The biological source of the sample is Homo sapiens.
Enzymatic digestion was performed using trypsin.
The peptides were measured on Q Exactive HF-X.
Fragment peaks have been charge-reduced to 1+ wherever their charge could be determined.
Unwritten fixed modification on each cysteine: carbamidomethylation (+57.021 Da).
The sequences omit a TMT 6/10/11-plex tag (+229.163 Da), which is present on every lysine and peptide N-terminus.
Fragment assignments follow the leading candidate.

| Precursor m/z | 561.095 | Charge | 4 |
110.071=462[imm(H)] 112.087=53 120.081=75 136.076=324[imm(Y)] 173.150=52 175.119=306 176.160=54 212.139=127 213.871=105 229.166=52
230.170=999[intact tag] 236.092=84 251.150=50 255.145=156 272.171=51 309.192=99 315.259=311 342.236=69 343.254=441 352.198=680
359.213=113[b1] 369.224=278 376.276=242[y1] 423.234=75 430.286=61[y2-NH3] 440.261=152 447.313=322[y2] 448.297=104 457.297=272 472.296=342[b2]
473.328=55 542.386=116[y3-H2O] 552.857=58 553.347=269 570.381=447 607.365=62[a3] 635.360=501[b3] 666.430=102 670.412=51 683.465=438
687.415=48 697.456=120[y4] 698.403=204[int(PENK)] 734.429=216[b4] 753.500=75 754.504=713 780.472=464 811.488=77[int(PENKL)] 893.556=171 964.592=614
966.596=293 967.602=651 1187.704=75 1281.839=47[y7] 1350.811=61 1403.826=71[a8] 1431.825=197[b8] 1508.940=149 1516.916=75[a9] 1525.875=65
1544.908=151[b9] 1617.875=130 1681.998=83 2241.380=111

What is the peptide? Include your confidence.
ELYVPENKLHLAK [0.99]